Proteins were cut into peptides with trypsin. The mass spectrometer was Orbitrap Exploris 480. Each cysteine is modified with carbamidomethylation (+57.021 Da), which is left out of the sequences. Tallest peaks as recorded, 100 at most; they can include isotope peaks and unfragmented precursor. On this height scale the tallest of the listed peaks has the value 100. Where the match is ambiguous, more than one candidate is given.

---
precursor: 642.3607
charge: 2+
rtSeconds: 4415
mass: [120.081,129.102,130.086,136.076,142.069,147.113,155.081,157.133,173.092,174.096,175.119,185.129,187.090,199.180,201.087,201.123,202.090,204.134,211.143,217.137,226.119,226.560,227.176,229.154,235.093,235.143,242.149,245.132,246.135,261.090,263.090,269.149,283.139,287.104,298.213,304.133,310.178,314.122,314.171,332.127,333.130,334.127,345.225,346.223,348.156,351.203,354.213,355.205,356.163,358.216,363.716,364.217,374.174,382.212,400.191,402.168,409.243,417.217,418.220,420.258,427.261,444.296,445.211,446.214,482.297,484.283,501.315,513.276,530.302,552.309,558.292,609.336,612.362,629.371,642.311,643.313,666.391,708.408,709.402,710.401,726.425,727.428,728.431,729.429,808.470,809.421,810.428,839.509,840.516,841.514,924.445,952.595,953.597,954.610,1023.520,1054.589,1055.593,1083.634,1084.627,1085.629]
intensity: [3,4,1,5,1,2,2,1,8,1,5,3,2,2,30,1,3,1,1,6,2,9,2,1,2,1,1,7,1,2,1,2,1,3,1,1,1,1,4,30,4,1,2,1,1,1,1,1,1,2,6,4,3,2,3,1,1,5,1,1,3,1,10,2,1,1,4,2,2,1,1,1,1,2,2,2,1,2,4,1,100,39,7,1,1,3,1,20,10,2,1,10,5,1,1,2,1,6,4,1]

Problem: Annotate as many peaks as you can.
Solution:
175.12: y1
345.23: y3
444.30: y4
501.32: y5
629.37: y6
726.43: y7
363.72: y7++
839.51: y8
420.26: y8++
952.60: y9
1083.63: y10
201.09: b2
332.13: b3
445.21: b4
558.29: b5
427.26: y4-NH3
484.28: y5-NH3
709.40: y7-NH3
355.21: y7-NH3++
173.09: a2
304.13: a3
417.22: a4
530.30: a5
199.18: internal-LL-CO
211.14: internal-LP
217.14: internal-ML-CO
226.12: internal-PQ
227.18: internal-LL
245.13: internal-ML
261.09: internal-EM
283.14: internal-PQG
356.16: internal-EML-H2O
358.22: internal-MLL
374.17: internal-EML
174.10: a2 13C
202.09: b2 13C
246.14: internal-ML 13C
333.13: b3 13C
364.22: y7++ 13C
418.22: a4 13C
446.21: b4 13C
710.40: y7-NH3 13C
727.43: y7 13C
728.43: y7 13C2
729.43: y7 13C3
840.52: y8 13C
841.51: y8 13C2
953.60: y9 13C

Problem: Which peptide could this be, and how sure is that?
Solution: AEMLLPQGVGLR
Probability: 0.99
Other candidates: nothing close